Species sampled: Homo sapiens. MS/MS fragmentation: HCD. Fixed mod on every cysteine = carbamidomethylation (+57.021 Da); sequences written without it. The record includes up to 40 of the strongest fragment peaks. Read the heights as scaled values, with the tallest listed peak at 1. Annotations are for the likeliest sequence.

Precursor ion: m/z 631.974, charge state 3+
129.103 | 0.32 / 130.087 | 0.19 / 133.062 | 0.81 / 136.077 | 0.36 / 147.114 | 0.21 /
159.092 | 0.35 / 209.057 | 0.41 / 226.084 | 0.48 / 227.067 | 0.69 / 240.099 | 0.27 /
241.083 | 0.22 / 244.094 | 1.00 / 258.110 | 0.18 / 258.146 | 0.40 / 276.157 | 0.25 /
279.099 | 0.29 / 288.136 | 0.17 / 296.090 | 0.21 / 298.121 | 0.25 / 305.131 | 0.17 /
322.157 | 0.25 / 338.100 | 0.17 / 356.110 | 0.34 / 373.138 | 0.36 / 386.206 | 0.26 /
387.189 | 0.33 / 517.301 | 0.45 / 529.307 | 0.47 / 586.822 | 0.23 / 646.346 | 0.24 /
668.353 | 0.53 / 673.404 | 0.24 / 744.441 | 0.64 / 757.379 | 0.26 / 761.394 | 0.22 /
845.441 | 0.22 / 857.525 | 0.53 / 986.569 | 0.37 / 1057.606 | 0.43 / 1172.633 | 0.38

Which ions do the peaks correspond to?
517.301 is y(4)+, 673.404 is y(5)+ +R, 744.441 is y(6)+ +A, 857.525 is y(7)+ +I, 986.569 is y(8)+ +E, 1057.606 is y(9)+ +A, 529.307 is y(9)++, 1172.633 is y(10)+ +D, 586.822 is y(10)++, 668.353 is y(11)++ +Y, 761.394 is y(12)++ +W, 244.094 is b(2)+ +DQ, 373.138 is b(3)+ +E, 258.110 is y(2)-H2O+, 226.084 is b(2)-H2O+, 227.067 is b(2)-NH3+, 356.110 is b(3)-NH3+, 279.099 is YD internal, 136.077 is imm(Y), 159.092 is imm(W)

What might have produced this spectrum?
DQEWYDAEIARKLQE
Confidence in the match: almost certain
Other possibilities: none

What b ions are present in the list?
b2 and b3.

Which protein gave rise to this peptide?
Coiled-coil domain-containing protein 50 (CCDC50, Q8IVM0), residues 170 to 184.